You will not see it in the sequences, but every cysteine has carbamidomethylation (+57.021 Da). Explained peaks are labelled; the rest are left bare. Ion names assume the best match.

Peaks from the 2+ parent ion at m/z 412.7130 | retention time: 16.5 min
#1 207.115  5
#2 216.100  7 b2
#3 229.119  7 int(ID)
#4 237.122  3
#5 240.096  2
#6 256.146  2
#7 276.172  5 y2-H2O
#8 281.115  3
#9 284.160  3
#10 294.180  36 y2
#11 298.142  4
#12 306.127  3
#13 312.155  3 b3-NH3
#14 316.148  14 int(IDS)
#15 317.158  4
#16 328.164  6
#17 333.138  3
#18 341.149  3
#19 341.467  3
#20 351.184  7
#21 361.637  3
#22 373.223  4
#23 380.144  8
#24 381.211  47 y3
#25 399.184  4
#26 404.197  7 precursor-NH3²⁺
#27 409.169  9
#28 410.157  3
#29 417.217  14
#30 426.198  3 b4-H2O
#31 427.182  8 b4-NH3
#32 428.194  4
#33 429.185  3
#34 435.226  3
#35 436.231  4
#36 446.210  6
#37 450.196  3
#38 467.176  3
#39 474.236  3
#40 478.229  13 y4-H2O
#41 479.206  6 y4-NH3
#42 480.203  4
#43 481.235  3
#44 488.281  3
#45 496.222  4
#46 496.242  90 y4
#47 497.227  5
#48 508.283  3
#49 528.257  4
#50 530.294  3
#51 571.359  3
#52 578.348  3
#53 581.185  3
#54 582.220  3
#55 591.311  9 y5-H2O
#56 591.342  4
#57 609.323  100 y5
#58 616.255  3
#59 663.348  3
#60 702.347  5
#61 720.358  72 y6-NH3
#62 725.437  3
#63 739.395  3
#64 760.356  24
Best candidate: SQIDSFK (confident, 98%)
Mods: none
Formula: C36H57N9O13
Precursor mass error: +4.7 ppm
Bonds covered: 4 of 6
Source protein: Aconitate hydratase (acnA, Q57FS8)
Location: 2-8
Organism: Brucella abortus

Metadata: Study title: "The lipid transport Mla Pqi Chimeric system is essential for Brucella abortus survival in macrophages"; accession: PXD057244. Sample origin: Brucella abortus. Experimental condition: material: cell lysate; extract: Strep-tag affinity pull-down of MpcA (MagStrep XT beads). For digestion, trypsin was used. Mass spectrometer used: timsTOF Pro.